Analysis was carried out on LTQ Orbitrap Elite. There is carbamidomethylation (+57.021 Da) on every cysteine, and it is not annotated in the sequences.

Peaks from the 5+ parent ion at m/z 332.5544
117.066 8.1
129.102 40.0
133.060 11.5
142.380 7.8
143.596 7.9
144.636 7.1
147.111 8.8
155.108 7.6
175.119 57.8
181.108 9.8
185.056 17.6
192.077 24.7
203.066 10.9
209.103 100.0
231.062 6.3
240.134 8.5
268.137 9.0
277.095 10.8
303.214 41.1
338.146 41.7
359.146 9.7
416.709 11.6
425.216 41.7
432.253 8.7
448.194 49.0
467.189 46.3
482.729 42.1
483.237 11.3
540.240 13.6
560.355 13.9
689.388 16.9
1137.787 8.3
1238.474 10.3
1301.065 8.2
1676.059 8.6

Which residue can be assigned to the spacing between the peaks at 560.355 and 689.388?
They sit 129.033 apart, and that matches glutamate (E) (residue mass 129.043).

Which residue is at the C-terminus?
Arginine, i.e. R.

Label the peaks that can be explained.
{"209.103": "b2", "175.119": "y1", "467.189": "b4", "482.729": "y7²⁺", "425.216": "y6²⁺", "338.146": "b3", "303.214": "y2", "689.388": "y5", "560.355": "y4", "540.240": "y8²⁺", "483.237": "y7²⁺ isotope", "203.066": "internal DD-CO", "181.108": "a2", "432.253": "y3", "143.596": "y2-NH3²⁺", "231.062": "internal DD"}

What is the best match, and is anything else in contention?
AHEEIDDCEKEKR
ID confidence: 0.99
Competing matches: none in contention

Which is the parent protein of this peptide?
ERO1-like protein alpha (ero1a, B1H1F9), residues 131 to 143.